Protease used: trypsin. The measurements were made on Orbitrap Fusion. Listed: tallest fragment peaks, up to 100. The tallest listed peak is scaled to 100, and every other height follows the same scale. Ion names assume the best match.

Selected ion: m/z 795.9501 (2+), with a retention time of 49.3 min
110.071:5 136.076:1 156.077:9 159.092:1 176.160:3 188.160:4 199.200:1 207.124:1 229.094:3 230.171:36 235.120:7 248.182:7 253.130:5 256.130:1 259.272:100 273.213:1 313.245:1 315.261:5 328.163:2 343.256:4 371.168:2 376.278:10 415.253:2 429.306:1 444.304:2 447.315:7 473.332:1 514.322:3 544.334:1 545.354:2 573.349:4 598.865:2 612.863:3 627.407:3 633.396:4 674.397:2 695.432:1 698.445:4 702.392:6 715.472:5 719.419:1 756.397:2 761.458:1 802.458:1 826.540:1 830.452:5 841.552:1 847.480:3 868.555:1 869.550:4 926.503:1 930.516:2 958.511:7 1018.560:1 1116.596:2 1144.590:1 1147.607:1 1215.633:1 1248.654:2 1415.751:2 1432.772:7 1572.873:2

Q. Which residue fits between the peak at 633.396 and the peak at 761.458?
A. A gap of 128.062 fits glutamine (Q), residue mass 128.059.

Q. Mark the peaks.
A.
| m/z | ion |
|---|---|
| 159.092 | imm. W |
| 230.171 | intact tag |
| 315.261 | a1 |
| 343.256 | b1 |
| 376.278 | y1 |
| 429.306 | y2-18 |
| 444.304 | b2 |
| 447.315 | y2 |
| 545.354 | a3 |
| 573.349 | b3 |
| 633.396 | y3 |
| 674.397 | a4 |
| 702.392 | b4 |
| 761.458 | y4 |
| 802.458 | a5 |
| 830.452 | b5 |
| 930.516 | a6 |
| 958.511 | b6 |
| 1018.560 | y6 |
| 1116.596 | a7 |
| 1144.590 | b7 |
| 1147.607 | y7 |
| 1215.633 | b8 |
| 1248.654 | y8 |

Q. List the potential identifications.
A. (+229.16)-LTEEQQWAK(+229.16)
Assignment confidence: almost certain, 99%

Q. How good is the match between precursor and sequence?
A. Theory gives m/z 795.9482; the error is then +2.4 ppm.

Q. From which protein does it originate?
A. Uncharacterized protein YxjG (yxjG, P42318), residues 357 to 365 (shared; other genes: 1).